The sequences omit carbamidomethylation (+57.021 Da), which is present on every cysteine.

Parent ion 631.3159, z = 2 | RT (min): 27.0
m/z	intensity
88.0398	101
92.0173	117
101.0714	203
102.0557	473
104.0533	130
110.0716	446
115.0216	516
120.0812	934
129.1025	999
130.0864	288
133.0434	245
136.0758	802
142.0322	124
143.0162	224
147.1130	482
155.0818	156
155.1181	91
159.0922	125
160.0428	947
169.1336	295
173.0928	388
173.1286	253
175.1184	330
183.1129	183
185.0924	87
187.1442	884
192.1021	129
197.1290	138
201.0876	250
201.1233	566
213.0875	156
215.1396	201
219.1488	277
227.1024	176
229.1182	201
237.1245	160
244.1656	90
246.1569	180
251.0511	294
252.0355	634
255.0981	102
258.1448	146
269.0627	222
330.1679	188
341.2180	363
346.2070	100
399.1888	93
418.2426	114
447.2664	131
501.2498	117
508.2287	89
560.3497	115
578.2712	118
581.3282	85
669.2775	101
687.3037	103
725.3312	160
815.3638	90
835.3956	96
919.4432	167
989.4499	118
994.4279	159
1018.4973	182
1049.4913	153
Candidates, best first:
1. VFTVQADCPPK: likely
2. VTFVQADCPPK: long shot
Peak identities for the leading candidate:
m/z 88.04: imm. D
m/z 101.07: imm. Q
m/z 120.08: imm. F
m/z 129.10: y1-H2O
m/z 130.09: y1-NH3
m/z 133.04: imm. C(cam)
m/z 147.11: y1
m/z 219.15: a2
m/z 244.17: y2
m/z 341.22: y3
m/z 399.19: y7-H2O++
m/z 501.25: y4
m/z 815.36: y7

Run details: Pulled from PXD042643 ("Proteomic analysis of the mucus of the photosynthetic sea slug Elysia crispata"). Origin (species): Elysia crispata. Mucus extracted in Tris/urea/SDS buffer, reduced, alkylated, acetone-precipitated; SDS-PAGE, in-gel trypsin digestion; nanoLC (EASY-Spray C18, 120 min gradient) on Q Exactive Orbitrap MS/MS. The sample: material: mucus; time: adult. Digestion enzyme: trypsin. Instrument and fragmentation method: Q Exactive, HCD.